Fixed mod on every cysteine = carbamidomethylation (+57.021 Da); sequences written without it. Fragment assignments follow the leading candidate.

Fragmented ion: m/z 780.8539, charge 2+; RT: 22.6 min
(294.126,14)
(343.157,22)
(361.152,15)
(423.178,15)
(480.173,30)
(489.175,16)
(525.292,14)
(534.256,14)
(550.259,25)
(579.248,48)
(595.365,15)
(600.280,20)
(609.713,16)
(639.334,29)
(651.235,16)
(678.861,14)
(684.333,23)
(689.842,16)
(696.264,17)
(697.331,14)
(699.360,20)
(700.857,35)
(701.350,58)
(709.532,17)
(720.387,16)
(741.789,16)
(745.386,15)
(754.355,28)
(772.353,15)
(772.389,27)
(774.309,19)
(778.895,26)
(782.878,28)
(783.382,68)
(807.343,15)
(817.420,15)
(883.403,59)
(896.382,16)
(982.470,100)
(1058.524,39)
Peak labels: 480.173 [b4]; 525.292 [y4]; 579.248 [b5]; 639.334 [y5]; 754.355 [y6]; 772.353 [precursor-NH3++]; 807.343 [b7]; 883.403 [y7]; 982.470 [y8]
Best hit: SDYNVVEDNNHVR (almost certain, 99%)
Modifications: none
Calculated mass: 1559.6964 Da
Explained intensity: 33%
Observed mass: 1559.693 Da
Residues the ladder does not order: S1-N4, N10-R13

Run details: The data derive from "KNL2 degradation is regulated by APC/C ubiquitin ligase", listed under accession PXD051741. Organism: Arabidopsis thaliana. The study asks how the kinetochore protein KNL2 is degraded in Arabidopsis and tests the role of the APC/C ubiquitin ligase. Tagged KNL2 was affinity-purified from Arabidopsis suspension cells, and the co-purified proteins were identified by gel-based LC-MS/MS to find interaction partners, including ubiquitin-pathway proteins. Experimental condition: extract: IgG bead affinity purification, in-gel tryptic digest. Digestion of the proteins employed trypsin. These spectra were measured on maXis.